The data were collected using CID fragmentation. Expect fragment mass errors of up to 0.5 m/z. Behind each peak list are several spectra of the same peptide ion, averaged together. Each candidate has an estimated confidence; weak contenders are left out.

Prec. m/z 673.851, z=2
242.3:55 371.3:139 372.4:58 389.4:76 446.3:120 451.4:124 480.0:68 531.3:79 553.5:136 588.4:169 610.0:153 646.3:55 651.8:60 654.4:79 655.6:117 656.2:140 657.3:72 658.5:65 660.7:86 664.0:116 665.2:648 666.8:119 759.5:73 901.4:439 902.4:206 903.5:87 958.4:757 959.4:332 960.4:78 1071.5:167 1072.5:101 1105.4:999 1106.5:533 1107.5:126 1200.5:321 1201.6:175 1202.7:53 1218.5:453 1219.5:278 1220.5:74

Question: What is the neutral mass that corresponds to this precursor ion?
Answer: The neutral mass is 1345.687 Da, from (m/z − 1.00728) × 2.

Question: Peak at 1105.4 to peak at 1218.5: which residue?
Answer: The gap amounts to 113.1; the matching residue is leucine or isoleucine (L/I) at residue mass 113.1.

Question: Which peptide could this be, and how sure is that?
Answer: KLFGPESGPSAEK
Certainty: high
Alternative assignments: none found

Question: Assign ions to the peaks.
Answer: 242.3 (b2), 371.3 (b3-H2O), 389.4 (b3), 446.3 (b4), 451.4 (y9 2+), 480.0 (y10 2+), 531.3 (y5), 553.5 (y11 2+), 588.4 (y6), 610.0 (y12 2+), 654.4 (b6-H2O), 665.2 (prec-H2O 2+), 759.5 (b7), 901.4 (y9), 902.4 (y9 M+1), 958.4 (y10), 959.4 (y10 M+1), 1071.5 (b11), 1072.5 (b11 M+1), 1105.4 (y11), 1106.5 (y11 M+1), 1200.5 (b12), 1201.6 (b12 M+1), 1218.5 (y12), 1219.5 (y12 M+1)

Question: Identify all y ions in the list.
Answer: y5, y6, y9, y10, y11 and y12.

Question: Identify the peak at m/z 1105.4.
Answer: m/z 1105.4 represents y11, namely the last 11 residues (FGPESGPSAEK), charge 1+.

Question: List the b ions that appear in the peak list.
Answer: b2, b3, b4, b7, b11 and b12.